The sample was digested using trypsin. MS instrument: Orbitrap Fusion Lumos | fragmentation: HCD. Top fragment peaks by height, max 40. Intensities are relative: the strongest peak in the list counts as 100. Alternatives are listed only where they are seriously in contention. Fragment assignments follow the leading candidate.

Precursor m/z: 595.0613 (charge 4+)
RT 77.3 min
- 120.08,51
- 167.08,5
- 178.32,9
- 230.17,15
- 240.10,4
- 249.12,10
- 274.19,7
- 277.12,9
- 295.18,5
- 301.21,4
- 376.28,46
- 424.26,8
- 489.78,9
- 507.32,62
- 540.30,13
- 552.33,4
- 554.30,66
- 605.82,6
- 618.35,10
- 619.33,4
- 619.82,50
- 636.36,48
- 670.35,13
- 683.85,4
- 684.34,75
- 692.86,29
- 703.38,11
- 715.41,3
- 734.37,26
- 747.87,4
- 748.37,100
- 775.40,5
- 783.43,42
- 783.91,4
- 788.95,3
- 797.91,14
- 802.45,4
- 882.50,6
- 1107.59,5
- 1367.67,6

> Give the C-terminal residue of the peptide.
Residue: lysine (K).

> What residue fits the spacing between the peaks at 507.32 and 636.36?
Between the peaks lies a gap of 129.04, matching glutamate (E), for which the residue mass is 129.04.

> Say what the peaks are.
376.28 [y1 +K[+229.1629]]; 507.32 [y2 +M]; 636.36 [y3 +E]; 783.43 [y4 +F]; 882.50 [y5 +V]; 424.26 [b3++ +[+229.1629]-K[+229.1629]ME]; 489.78 [b4++ +M]; 1107.59 [b5 +E]; 554.30 [b5++]; 619.82 [b6++ +M]; 1367.67 [b7 +E]; 684.34 [b7++]; 748.37 [b8++ +Q]; 797.91 [b9++ +V]; 618.35 [y3-H2O]; 619.33 [y3-NH3]; 249.12 [FE-CO internal]; 277.12 [FE internal]; 120.08 [immonium F]; 230.17 [whole tag]

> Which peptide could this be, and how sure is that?
- [+229.1629]-K[+229.1629]MEMEMEQVFEMK[+229.1629], high, 99%

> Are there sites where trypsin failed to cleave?
1 in total, after K1.

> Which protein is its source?
Septin-7 (SEPTIN7, Q16181), residues 352 to 364.

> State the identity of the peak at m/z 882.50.
m/z 882.50 is assigned as y5, that is, the last 5 residues (VFEMK), charge 1+.

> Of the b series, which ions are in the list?
b3, b4, b5, b6, b7, b8 and b9.